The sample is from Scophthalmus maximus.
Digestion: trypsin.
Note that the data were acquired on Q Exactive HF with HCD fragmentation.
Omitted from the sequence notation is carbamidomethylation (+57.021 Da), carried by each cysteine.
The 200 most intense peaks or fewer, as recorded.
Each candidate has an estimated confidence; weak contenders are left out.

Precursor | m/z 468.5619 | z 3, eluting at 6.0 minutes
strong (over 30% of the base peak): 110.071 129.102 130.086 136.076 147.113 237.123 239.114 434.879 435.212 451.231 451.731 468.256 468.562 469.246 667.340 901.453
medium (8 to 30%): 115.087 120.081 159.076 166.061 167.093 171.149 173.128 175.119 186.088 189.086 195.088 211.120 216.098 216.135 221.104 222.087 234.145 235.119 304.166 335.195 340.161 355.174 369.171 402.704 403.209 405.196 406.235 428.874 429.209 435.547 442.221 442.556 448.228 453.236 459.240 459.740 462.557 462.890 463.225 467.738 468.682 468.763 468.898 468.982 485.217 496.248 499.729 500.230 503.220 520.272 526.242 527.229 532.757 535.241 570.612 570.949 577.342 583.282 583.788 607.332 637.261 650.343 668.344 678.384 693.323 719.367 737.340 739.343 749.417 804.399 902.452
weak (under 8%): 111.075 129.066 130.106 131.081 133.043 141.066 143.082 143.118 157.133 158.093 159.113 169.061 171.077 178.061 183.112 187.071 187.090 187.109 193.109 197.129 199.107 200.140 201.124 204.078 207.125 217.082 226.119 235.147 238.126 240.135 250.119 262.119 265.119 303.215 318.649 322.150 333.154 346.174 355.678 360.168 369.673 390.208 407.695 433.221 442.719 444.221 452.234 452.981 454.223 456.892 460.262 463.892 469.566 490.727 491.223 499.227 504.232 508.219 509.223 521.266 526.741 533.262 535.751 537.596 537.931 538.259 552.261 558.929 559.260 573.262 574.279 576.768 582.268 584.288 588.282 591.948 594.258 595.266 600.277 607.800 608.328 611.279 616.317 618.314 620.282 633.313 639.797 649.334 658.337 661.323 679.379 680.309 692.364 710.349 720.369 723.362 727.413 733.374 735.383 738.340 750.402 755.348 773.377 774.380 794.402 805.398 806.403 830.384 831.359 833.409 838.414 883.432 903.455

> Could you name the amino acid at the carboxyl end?
Lysine [K].

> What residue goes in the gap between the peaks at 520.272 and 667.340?
They sit 147.068 apart, and that matches phenylalanine (F) (residue mass 147.068).

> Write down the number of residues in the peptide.
Residues: 12.

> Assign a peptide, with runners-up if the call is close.
- THTYPHFNATSK, near certain

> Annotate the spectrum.
immonium H = 110.071; b(2) = 239.114; y(1)-H2O = 129.102; y(8)++ = 451.231; y(6) = 667.340; y(11)+++ = 434.879; y(1) = 147.113; internal TY-CO = 237.123; precursor+++ = 468.562; y(8)++ isotope = 451.731; y(8) = 901.453; y(1)-NH3 = 130.086; y(11)+++ isotope = 435.212; immonium Y = 136.076; precursor+++ isotope = 468.898; y(2) = 234.145; precursor-NH3+++ = 462.890; precursor-H2O+++ = 462.557; y(5) = 520.272; immonium F = 120.081; b(6)++ = 369.171; y(6) isotope = 668.344; y(7)++ = 402.704; y(10)++ = 583.282; y(8) isotope = 902.452; b(4) = 503.220; b(4)-H2O = 485.217; y(7) = 804.399; b(8)++ = 499.729; internal NA = 186.088; a(2) = 211.120; y(8)-H2O++ = 442.221; y(11)+++ 2nd isotope = 435.547; b(9)-H2O++ = 526.242; internal PH = 235.119; y(10)++ isotope = 583.788; b(6) = 737.340; precursor-NH3+++ isotope = 463.225; b(8)++ isotope = 500.230; b(9)++ = 535.241; y(3) = 335.195; y(7)++ isotope = 403.209; b(3) = 340.161; b(2)-H2O = 221.104; internal TS = 189.086; y(4) = 406.235; y(9)++ = 532.757; y(2)-H2O = 216.135; y(7) isotope = 805.398; b(6)++ isotope = 369.673; y(6)-H2O = 649.334; b(6)-H2O++ = 360.168; internal TY = 265.119; y(8)++ 2nd isotope = 452.234; y(7) 2nd isotope = 806.403; b(10)-H2O++ = 576.768; b(8)-H2O++ = 490.727; y(8)-H2O++ isotope = 442.719; b(5)-H2O = 582.268; immonium H isotope = 111.075; internal TY-CO isotope = 238.126; internal TS-H2O = 171.077; y(1)-H2O isotope = 130.106; internal PH-CO = 207.125; b(3)-H2O = 322.150; y(10)-H2O++ = 574.279; internal NA-CO = 158.093; internal HTYP = 499.227; b(9)-H2O++ isotope = 526.741; b(5) = 600.277; b(11)-H2O++ = 620.282; y(8) 2nd isotope = 903.455; internal FN = 262.119; y(10)++ 2nd isotope = 584.288; b(6) isotope = 738.340; internal NA isotope = 187.090; y(9)++ isotope = 533.262; y(8)-H2O = 883.432; y(2) isotope = 235.147; internal FNA = 333.154